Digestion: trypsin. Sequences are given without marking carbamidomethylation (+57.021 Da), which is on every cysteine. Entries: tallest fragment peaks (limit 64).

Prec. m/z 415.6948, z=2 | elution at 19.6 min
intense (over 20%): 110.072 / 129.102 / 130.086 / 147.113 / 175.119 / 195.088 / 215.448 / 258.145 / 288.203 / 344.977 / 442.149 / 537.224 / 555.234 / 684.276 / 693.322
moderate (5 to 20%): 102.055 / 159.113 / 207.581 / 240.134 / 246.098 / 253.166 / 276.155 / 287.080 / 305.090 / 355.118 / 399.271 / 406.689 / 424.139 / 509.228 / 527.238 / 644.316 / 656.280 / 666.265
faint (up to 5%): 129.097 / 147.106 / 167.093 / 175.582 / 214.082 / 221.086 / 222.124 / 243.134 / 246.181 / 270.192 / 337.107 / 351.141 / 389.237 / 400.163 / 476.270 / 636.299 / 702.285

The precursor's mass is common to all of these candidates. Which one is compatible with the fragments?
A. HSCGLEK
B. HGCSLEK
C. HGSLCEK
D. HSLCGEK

Selected: B, HGCSLEK. The b and y ion matches total 7 for A, 11 for B, 7 for C and 5 for D.

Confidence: near certain, 99%
Ions assigned:
- 147.11: y1 +K
- 276.16: y2 +E
- 389.24: y3 +L
- 476.27: y4 +S
- 636.30: y5 +C
- 693.32: y6 +G
- 195.09: b2 +HG
- 355.12: b3 +C
- 442.15: b4 +S
- 555.23: b5 +L
- 684.28: b6 +E
- 129.10: y1-H2O
- 130.09: y1-NH3
- 258.15: y2-H2O
- 337.11: b3-H2O
- 424.14: b4-H2O
- 537.22: b5-H2O
- 666.27: b6-H2O
- 167.09: a2
- 527.24: a5
- 656.28: a6
- 406.69: precursor-H2O++
- 243.13: LE internal
- 287.08: GCS-H2O internal
- 305.09: GCS internal
- 102.06: imm(E)
- 110.07: imm(H)